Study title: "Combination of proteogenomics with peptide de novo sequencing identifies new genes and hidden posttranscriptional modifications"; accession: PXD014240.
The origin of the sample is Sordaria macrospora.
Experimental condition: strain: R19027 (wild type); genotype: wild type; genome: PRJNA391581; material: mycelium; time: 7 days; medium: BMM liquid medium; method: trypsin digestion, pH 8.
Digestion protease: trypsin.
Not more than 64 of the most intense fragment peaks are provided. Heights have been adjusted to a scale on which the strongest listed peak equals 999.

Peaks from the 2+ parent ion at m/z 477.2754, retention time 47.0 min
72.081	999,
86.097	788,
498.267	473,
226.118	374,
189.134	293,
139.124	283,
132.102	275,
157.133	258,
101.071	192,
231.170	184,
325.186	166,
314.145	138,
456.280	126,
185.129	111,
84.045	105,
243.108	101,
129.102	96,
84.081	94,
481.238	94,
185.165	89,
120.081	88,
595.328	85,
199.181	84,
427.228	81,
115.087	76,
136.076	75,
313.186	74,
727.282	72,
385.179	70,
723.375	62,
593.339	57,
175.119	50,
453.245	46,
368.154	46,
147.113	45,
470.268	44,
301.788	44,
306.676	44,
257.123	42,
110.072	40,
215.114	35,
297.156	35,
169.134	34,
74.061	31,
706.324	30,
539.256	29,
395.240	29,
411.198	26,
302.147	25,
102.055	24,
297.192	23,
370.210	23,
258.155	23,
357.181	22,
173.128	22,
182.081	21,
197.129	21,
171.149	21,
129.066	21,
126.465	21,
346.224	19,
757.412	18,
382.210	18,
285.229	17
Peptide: AIQNAPQVL
Conf.: 0.99
Modifications: none; Monoisotopic mass: 952.5342 Da; Cleavages seen: 7 of 8; From protein: Arp2/3 complex 34 kDa subunit (SMACR_00432, A0A8S8ZUI1); Position in protein: 207-215; Observed mass: 952.536 Da; Residues the ladder does not order: A1-I2
Peak identities: 72.081 imm. V, 84.045 imm. Q-NH3, 86.097 imm. L/I, 101.071 imm. Q, 132.102 y1, 157.133 a2, 185.129 b2, 215.114 int. QN-CO, 226.118 int. PQ, 231.170 y2, 243.108 int. QN, 297.156 int. APQ, 313.186 b3, 314.145 int. QNA, 325.186 int. PQV, 411.198 int. QNAP, 427.228 b4, 456.280 y4, 470.268 a5, 481.238 b5-NH3, 498.267 b5, 595.328 b6, 723.375 b7